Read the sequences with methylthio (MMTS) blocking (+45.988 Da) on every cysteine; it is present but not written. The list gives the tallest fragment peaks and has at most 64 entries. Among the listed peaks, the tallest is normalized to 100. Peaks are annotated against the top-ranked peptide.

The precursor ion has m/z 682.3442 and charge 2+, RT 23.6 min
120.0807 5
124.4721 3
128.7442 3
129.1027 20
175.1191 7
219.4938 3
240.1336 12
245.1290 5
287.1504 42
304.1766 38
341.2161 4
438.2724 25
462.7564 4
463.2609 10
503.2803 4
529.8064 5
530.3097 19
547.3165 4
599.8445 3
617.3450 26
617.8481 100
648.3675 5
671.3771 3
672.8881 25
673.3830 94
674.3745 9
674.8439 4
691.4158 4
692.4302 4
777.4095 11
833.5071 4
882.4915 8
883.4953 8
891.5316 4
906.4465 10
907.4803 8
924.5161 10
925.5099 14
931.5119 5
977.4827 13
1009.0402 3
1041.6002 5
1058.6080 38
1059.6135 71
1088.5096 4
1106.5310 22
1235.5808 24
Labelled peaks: y1 175.1191, y5 547.3165, y6 648.3675, y7 777.4095, y8 906.4465, y9 977.4827, y10 1106.5310, y11 1235.5808, b10 1088.5096, b2-18 240.1336
Interpretation: KEEAEETSALTR
Reliability: confident, 99%
Modifications: none | Explained intensity: 15% | Protein's organism: Rattus norvegicus | Residues whose order the peaks leave open: S8-L10

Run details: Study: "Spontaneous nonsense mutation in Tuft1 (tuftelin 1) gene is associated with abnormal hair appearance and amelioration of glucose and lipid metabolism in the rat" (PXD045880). Taxonomy: Rattus norvegicus. Experimental condition: strain: BXH6 recombinant inbred; material: liver; genotype: Tuft1 nonsense mutant. Proteolysis: trypsin. MS/MS on Orbitrap Exploris 480, fragmentation by HCD.